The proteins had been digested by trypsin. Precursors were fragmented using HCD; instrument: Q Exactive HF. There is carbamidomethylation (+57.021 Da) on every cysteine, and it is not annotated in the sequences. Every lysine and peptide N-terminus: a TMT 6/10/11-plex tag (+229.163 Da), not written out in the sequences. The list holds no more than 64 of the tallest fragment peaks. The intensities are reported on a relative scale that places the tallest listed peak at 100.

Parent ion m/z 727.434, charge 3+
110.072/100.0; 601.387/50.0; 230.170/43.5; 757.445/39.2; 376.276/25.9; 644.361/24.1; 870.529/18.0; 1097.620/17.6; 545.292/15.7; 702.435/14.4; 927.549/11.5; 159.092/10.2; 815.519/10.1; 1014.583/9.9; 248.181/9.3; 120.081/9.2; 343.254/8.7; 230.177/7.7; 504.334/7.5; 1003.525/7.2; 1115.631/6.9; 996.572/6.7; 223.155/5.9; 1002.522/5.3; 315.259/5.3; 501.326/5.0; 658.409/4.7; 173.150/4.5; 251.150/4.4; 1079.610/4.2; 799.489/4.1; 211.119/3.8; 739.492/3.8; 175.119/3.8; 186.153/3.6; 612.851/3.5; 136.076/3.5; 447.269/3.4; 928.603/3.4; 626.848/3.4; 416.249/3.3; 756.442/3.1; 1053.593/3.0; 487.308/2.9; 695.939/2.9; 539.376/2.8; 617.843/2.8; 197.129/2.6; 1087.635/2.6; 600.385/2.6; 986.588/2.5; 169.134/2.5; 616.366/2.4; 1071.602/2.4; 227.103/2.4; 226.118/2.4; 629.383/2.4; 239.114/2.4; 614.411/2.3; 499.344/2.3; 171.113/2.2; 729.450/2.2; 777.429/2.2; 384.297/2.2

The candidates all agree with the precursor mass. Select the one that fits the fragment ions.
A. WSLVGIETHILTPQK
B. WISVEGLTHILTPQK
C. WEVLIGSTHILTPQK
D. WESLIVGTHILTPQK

Candidate C: WEVLIGSTHILTPQK.

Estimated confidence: 99%
Explained peaks: 110.072 imm. H, 601.387 y3, 230.170 tag ion, 757.445 b4, 376.276 y1, 644.361 b3, 870.529 b5, 1097.620 b8-H2O, 545.292 b2, 702.435 y4, 927.549 b6, 159.092 imm. W, 815.519 y5, 1014.583 b7, 504.334 y2, 1115.631 b8, 996.572 b7-H2O, 223.155 internal-HI-CO, 251.150 internal-HI, 211.119 internal-TH-CO, 928.603 y6, 626.848 b9++, 416.249 b1, 487.308 y2-NH3, 617.843 b9-H2O++, 1087.635 a8, 986.588 a7, 616.366 a3, 226.118 internal-PQ, 239.114 internal-TH, 171.113 internal-IG, 729.450 a4